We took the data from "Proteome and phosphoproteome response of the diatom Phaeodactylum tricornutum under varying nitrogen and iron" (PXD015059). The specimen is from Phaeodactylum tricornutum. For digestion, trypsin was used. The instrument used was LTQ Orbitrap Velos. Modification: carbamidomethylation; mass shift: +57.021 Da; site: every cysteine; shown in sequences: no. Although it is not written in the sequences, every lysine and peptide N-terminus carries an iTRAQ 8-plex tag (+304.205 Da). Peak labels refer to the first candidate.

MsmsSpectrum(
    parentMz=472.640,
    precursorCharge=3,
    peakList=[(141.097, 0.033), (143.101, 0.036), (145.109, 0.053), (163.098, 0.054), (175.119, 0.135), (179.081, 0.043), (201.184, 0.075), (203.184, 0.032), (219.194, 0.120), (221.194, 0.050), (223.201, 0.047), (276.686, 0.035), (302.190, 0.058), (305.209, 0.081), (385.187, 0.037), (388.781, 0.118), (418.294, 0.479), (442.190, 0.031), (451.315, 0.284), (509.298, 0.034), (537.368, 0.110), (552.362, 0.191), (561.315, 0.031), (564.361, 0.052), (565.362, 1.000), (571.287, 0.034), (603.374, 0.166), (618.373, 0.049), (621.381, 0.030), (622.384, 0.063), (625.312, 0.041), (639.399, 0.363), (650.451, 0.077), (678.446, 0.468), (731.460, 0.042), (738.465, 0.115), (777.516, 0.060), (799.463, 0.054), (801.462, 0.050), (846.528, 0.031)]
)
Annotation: 451.315 is y1 +K; 552.362 is y2 +T; 276.686 is y2++; 639.399 is y3 +S; 738.465 is y4 +V; 418.294 is b1 +L; 565.362 is b2 +F; 678.446 is b3 +I; 777.516 is b4 +V; 621.381 is y3-H2O; 846.528 is b5-H2O; 537.368 is a2; 650.451 is a3; 305.209 is whole tag
ID: LFIVSTK (near certain)
Modifications: only the fixed ones; Calculated mass: 1414.9009 Da; Matched intensity: 68%; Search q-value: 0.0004; Organism: Phaeodactylum tricornutum; Neutral mass: 1414.898 Da; Stretches of unproven order: none